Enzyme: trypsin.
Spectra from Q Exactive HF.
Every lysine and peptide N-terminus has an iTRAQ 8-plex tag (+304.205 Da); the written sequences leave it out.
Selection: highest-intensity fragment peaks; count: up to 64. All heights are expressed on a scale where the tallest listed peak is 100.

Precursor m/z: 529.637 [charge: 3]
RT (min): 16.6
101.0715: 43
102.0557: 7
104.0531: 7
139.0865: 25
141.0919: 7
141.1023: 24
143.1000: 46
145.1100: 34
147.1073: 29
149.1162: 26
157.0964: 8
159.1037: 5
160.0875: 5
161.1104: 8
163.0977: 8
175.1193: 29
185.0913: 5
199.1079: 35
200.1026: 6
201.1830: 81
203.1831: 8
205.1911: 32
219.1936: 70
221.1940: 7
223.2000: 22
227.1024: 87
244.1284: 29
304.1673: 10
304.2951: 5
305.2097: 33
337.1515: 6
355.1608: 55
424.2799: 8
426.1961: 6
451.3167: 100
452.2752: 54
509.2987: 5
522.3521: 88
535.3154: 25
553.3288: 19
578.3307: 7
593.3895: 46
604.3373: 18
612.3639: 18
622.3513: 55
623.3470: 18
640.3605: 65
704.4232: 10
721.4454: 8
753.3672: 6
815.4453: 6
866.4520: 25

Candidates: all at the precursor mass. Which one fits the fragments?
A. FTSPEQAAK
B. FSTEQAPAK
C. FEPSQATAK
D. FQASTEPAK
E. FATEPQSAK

Which one? A, FTSPEQAAK. The number of matched b and y ions is 8 for A, 4 for B, 3 for C, 3 for D and 3 for E.

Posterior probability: 0.99
Matched peaks:
ion	m/z
y1 +K	451.3167
y2 +A	522.3521
y3 +A	593.3895
y4 +Q	721.4454
b1 +F	452.2752
b2 +T	553.3288
b3 +S	640.3605
b5 +PE	866.4520
y4-NH3	704.4232
b2-H2O	535.3154
b3-H2O	622.3513
a1	424.2799
a3	612.3639
int(PEQ-H2O)	337.1515
int(PEQ)	355.1608
int(PEQA)	426.1961
Imm-Q	101.0715
Imm-E	102.0557
whole tag	305.2097